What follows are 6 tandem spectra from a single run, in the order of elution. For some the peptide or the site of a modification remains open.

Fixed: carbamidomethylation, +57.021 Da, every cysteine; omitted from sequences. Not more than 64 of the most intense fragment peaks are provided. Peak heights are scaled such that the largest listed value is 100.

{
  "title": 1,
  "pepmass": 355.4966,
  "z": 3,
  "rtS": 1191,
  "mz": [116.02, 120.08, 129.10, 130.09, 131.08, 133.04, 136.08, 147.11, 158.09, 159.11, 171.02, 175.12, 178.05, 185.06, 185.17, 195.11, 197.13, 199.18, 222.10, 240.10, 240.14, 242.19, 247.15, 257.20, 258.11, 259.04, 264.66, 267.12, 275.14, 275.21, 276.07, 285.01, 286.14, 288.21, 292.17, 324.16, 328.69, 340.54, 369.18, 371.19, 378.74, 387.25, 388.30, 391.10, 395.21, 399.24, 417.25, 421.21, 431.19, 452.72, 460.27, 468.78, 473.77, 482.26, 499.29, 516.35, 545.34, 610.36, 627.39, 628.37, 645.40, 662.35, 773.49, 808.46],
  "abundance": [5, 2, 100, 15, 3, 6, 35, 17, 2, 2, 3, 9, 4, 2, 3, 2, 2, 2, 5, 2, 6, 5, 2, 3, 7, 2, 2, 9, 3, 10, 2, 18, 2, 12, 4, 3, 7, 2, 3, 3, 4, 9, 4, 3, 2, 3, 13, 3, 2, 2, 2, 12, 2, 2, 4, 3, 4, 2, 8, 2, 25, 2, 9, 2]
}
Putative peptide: CDDEKELR
ID confidence: 0.90
Precursor error: +7.1 ppm; Bonds covered: 7 of 7
Peak identities:
133.04,a1
158.09,y1-NH3
175.12,y1
264.66,y4-NH3++
276.07,b2
288.21,y2
328.69,y5-H2O++
391.10,b3
395.21,y6++
399.24,y3-H2O
417.25,y3
452.72,y7++
545.34,y4

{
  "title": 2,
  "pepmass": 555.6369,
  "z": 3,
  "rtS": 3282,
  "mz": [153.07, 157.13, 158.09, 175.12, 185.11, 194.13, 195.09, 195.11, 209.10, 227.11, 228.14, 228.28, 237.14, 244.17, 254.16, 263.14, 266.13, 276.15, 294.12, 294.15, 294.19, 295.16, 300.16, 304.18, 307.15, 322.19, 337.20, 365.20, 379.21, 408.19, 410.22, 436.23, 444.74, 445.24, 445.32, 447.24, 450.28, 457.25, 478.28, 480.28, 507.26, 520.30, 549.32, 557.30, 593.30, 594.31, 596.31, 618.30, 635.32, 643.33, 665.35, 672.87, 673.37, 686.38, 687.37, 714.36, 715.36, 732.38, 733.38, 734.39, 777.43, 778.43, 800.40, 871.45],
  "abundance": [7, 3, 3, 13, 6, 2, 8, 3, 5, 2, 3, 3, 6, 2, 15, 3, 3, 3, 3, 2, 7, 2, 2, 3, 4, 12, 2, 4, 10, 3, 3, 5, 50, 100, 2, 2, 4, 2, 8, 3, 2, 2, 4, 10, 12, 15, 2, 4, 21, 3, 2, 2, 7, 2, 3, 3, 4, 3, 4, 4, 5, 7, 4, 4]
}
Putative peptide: LAHGVALDPRPEYAR
ID confidence: 0.99
Precursor error: +5.7 ppm; Bonds covered: 7 of 14; Protein match: Gephyrin (BmGphn, A0A2Z6BY24); Protein's organism: Bombyx mori
Peak identities:
157.13,a2
158.09,y1-NH3
175.12,y1
228.14,internal GVA
266.13,internal AHG
294.19,a3
300.16,internal ALD
304.18,b3-H2O
322.19,b3
365.20,internal AHGV
379.21,b4
436.23,y7-NH3++
444.74,y7++
450.28,a5
478.28,b5
549.32,b6
594.31,y10++
635.32,y5
643.33,internal PRPEY
714.36,internal PRPEYA
732.38,y13-NH3++
777.43,b8
871.45,y7-NH3

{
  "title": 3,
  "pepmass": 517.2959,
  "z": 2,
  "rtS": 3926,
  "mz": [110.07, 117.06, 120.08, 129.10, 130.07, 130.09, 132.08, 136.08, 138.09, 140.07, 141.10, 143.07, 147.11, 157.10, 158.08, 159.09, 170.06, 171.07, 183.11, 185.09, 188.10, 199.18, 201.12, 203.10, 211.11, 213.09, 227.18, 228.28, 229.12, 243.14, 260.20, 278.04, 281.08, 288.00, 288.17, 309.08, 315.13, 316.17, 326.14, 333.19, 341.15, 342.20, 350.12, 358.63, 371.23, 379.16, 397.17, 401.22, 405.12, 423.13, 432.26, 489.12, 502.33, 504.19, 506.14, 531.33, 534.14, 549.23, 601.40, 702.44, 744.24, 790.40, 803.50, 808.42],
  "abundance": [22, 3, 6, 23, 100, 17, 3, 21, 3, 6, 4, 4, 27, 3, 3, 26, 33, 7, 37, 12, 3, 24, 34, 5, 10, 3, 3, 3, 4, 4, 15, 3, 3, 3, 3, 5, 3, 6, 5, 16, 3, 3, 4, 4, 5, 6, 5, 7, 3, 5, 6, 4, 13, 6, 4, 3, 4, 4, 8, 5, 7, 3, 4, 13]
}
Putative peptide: ETTTVLELK
ID confidence: 0.99
Precursor error: +6.7 ppm; Bonds covered: 6 of 8
Peak identities:
129.10,y1-H2O
130.09,y1-NH3
147.11,y1
203.10,a2
213.09,b2-H2O
260.20,y2
371.23,y3-H2O
502.33,y4
601.40,y5
702.44,y6
803.50,y7

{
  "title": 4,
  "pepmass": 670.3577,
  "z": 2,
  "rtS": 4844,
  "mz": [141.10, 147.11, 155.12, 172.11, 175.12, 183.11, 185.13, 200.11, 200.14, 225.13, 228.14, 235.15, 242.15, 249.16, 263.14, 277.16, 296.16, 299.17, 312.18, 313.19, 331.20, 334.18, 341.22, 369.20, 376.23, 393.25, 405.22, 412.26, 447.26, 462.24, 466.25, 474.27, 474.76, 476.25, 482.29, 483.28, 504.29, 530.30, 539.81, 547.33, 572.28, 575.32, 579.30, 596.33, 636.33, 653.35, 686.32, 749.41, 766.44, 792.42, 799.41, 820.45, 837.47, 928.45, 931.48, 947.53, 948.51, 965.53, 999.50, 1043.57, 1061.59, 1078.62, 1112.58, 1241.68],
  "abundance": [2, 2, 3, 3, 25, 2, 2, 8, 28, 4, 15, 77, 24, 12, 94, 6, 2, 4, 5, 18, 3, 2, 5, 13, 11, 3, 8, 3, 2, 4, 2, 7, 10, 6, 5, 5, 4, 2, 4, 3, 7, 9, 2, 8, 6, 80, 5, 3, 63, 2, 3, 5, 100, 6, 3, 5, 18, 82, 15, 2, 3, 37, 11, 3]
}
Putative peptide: NIIAELNPNADR
ID confidence: 0.90
Precursor error: +8.7 ppm; Bonds covered: 7 of 11; Protein match: Glutaminyl-peptide cyclotransferase (A0A8R2GA92); Protein's organism: Bombyx mori
Peak identities:
175.12,y1
200.14,a2
228.14,b2
341.22,b3
412.26,b4
572.28,y5
686.32,y6
799.41,y7
928.45,y8
999.50,y9
1112.58,y10

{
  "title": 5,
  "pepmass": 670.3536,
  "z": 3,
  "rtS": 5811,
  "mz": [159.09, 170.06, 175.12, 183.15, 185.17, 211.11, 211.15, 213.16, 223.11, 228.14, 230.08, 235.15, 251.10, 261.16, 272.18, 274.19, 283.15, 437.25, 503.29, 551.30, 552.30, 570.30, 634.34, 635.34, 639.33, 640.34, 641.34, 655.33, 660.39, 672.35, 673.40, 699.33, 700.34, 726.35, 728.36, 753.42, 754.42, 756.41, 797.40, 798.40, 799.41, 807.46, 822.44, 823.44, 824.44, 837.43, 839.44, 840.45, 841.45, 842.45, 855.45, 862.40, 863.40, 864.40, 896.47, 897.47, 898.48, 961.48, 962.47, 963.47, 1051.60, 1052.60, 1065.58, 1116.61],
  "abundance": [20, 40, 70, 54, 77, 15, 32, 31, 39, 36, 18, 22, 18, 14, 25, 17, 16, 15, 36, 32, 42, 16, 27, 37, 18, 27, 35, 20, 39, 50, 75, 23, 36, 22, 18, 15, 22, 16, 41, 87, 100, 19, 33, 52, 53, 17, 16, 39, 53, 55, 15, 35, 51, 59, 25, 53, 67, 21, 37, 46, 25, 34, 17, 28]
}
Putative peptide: IVSM[+15.9949]HALSPIVYMNYVR
ID confidence: 0.80
Runners-up: IVSMHALSPIVYM[+15.9949]NYVR, 0.05
The site of the modification is ambiguous.
Protein match: Egg-specific protein (693022, Q17219); Protein's organism: Bombyx mori
Peak identities under the best match:
175.12,y1
185.17,a2
213.16,b2
274.19,y2
437.25,y3
551.30,y4
655.33,b6
837.43,b8-H2O
855.45,b8
1065.58,b10

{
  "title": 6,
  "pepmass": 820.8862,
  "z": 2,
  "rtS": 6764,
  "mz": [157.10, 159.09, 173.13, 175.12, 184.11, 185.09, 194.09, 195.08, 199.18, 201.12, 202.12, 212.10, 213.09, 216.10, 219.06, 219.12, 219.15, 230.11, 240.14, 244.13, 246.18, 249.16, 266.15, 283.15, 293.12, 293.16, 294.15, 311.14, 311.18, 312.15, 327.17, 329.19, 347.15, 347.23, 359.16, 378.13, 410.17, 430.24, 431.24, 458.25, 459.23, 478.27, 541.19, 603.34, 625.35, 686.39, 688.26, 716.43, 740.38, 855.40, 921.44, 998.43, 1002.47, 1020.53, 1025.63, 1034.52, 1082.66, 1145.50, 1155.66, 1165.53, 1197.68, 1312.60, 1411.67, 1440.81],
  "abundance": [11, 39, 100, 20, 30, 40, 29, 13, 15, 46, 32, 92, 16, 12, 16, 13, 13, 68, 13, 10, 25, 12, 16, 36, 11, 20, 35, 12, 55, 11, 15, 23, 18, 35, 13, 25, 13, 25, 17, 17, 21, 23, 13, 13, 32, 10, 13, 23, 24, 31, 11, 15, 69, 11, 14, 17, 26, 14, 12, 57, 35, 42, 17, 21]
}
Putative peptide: QTVFYFDDFMTVK
ID confidence: 0.90
Precursor error: -0.8 ppm; Bonds covered: 10 of 12; Protein match: type I protein arginine methyltransferase (A0A8R2ALF4); Protein's organism: Bombyx mori
Peak identities:
173.13,internal TV-CO
201.12,internal TV
202.12,a2
212.10,b2-H2O
213.09,b2-NH3
230.11,b2
246.18,y2
283.15,internal FY-CO
311.14,internal FY
311.18,b3-H2O
312.15,b3-NH3
329.19,b3
347.23,y3
378.13,internal FDD
458.25,b4-H2O
459.23,b4-NH3
478.27,y4
625.35,y5
740.38,y6
855.40,y7
998.43,b8-H2O
1002.47,y8
1145.50,b9-H2O
1165.53,y9
1312.60,y10
1411.67,y11

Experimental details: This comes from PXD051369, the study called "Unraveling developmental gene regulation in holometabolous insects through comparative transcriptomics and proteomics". Source species: Bombyx mori. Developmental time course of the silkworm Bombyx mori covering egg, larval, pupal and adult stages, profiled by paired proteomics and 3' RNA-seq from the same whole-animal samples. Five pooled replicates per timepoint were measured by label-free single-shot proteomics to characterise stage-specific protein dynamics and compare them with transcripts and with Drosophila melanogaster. Experimental condition: material: whole animal; time: egg, freshly laid (white); stage: egg. The protein sample was treated with trypsin for digestion. MS/MS on Orbitrap Exploris 480, fragmentation by HCD.